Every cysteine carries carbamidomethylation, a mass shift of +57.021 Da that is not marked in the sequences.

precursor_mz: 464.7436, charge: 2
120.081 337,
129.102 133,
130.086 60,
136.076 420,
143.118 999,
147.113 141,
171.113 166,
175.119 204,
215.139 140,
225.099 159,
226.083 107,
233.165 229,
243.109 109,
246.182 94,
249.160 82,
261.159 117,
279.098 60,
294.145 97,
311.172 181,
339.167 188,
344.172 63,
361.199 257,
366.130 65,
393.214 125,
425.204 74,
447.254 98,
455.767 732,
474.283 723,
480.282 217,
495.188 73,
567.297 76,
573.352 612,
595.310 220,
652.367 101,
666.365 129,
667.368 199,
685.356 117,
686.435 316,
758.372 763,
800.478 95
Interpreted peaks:
- y(1)+ +K, 147.113
- y(2)+ +V, 246.182
- y(4)+ +SF, 480.282
- y(5)+ +D, 595.310
- y(6)+ +Y, 758.372
- b(2)+ +GI, 171.113
- y(1)-H2O+, 129.102
- y(1)-NH3+, 130.086
- a(2)+, 143.118
- YDS internal, 366.130
- imm. F, 120.081
- imm. Y, 136.076
Call: GIYDSFVK
Est. probability: 99%
Mods: none; Chemical formula: C44H65N9O13; Backbone bonds with an ion: 5 of 7; Neutral mass: 927.473 Da; Order not fixed by the main ion series: G1-I2, S5-F6
Likely interfering peptide: QNIVLWR, 2+, precursor 464.77. Ions: y(1)+ 175.119, b(2)+ 243.109, y(2)+ 361.199, y(3)+ 474.283, y(4)+ 573.352, y(5)+ 686.435, y(6)+ 800.478

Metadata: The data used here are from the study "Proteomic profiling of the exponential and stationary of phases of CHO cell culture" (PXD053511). In terms of species, the sample is from Cricetulus griseus. Experimental condition: strain: CHO-K1GS (non-antibody producing); material: cell pellet; medium: CD FortiCHO with 4 mM L-glutamine; treatment: cycloheximide before harvest; dose: 100 µg/ml for 5 min; time: 96 h (exponential phase). enzyme=trypsin. Acquisition: HCD on Orbitrap Eclipse.